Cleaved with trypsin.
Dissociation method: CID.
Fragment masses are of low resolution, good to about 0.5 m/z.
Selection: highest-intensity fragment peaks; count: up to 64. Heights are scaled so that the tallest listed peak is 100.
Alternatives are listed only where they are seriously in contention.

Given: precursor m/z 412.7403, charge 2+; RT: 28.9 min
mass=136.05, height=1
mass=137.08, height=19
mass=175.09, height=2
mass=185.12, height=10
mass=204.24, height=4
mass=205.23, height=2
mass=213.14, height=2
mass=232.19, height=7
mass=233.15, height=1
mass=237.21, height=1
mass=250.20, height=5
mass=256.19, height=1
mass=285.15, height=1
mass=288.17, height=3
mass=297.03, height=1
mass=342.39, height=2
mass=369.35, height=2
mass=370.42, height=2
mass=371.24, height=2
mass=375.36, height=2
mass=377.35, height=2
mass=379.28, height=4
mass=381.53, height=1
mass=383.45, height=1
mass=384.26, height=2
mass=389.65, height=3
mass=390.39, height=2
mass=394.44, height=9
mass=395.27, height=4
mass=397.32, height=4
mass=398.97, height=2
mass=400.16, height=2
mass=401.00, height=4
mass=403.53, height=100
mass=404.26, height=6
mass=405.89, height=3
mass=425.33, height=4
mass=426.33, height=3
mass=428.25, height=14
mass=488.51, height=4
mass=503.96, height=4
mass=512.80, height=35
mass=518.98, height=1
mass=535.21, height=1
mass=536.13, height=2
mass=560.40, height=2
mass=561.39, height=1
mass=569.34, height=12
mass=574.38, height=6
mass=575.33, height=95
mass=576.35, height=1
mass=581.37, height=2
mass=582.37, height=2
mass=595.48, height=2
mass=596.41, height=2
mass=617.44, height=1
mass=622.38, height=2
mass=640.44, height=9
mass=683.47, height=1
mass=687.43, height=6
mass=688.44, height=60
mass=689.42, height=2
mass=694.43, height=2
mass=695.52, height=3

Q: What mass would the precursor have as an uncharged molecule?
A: (m/z − 1.00728) × 2 = 823.466 Da.

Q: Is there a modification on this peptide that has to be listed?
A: Yes, a heavy SILAC label on K1 and a heavy SILAC label on R7.

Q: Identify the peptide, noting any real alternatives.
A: K(+8)LFGADR(+10)
Confidence: 99%

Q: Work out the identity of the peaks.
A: 403.53 -> p-H2O++; 575.33 -> y5; 688.44 -> y6; 428.25 -> y4; 185.12 -> y1; 640.44 -> b6; 232.19 -> b2-H2O; 250.20 -> b2; 379.28 -> b3-H2O; 397.32 -> b3; 288.17 -> y5++; 689.42 -> y6 M+1; 576.35 -> y5 M+1

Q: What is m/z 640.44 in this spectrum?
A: The m/z 640.44 peak is b6, meaning the first 6 residues (KLFGAD), charge 1+.